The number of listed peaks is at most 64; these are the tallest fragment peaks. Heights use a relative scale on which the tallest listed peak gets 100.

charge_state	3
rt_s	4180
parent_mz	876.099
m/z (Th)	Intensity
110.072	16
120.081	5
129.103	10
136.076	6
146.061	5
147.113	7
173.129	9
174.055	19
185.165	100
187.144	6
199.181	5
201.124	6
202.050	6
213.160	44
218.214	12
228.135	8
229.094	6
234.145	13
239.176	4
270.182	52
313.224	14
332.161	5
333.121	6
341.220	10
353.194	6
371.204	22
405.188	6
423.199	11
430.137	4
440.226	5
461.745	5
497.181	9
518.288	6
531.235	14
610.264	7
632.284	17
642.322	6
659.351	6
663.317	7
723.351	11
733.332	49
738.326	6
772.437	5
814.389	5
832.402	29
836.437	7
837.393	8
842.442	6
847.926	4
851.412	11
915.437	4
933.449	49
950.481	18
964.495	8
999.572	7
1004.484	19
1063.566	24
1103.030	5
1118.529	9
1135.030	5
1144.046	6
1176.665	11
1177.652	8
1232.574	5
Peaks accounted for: {"y1 +K": 147.113, "y2 +S": 234.145, "y3 +H": 371.204, "y4 +C[Carbamidomethyl]": 531.235, "y5 +T": 632.284, "y6 +T": 733.332, "y7 +V": 832.402, "y8 +T": 933.449, "y9 +A": 1004.484, "y10 +N": 1118.529, "y11 +N": 1232.574, "b2 +IV": 213.160, "b3 +G": 270.182, "b4 +A": 341.220, "b8": 837.393, "b9 +L": 950.481, "b10 +L": 1063.566, "y1-H2O": 129.103, "y3-H2O": 353.194, "y7-H2O": 814.389, "y8-H2O": 915.437, "y19-NH3^2": 1135.030, "a2": 185.165, "a4": 313.224, "int TV-CO": 173.129, "int TV": 201.124, "int VGA": 228.135, "int NN": 229.094, "int LW[Dioxidation]": 332.161, "int W[Dioxidation]N": 333.121, "int PM[Oxidation]HD": 497.181, "int PM[Oxidation]HDL": 610.264, "int PM[Oxidation]HDLL": 723.351, "imm H": 110.072}
Ranking:
- IVGAPM[Oxidation]HDLLLW[Dioxidation]NNATVTTC[Carbamidomethyl]HSK	probable
Elemental formula: C113H180N32O36S2
Calculated monoisotopic mass: 2625.2679 Da
Matched intensity: 75%
Bond coverage: 17 of 22
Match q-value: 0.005
Source protein: C-1-tetrahydrofolate synthase, cytoplasmic (MTHFD1, P11586)
Position in protein: 176-198
Organism: Homo sapiens
Observed mass: 2625.275 Da
Order taken from the database: I1-V2, P5-D8, L11-W12

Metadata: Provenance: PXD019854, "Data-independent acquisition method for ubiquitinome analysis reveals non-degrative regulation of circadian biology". The sample material stems from Homo sapiens. Recorded for this sample: strain: U2OS; material: cells; treatment: MG132 (proteasome inhibitor); dose: 10 µM; time: 4 h; medium: DMEM with 10% fetal bovine serum; extract: diGly (K-ε-GG) antibody enrichment; fraction: pool P2. Protein cleavage by trypsin. The fragmentation method was HCD, and the measurements were made on Q Exactive.